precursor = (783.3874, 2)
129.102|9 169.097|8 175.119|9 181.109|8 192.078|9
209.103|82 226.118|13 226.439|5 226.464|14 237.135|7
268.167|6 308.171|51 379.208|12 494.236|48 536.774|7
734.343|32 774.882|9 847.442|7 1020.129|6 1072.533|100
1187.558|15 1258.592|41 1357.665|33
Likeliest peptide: AHVADPQAQSATVDR
Confidence: very likely
Modifications: none
Molecular formula: C64H104N22O24
Backbone bonds with an ion: 5 of 14
Observed mass: 1564.760 Da
Residues the ladder does not order: A1-H2, P6-D14
Labelled peaks: 175.119 = y1, 1072.533 = y10, 536.774 = y10++, 1187.558 = y11, 1258.592 = y12, 1357.665 = y13, 209.103 = b2, 308.171 = b3, 379.208 = b4, 494.236 = b5, 181.109 = a2, 774.882 = precursor-NH3++, 226.118 = internal-PQ, 237.135 = internal-HV

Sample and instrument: The sample: organism: Mycobacterium smegmatis; material: cell lysate immunoprecipitate; treatment: anti-FLAG pull-down; time: 12 h growth. The sample was digested using trypsin. The instrument in this experiment was orbitrap; ions were fragmented by HCD.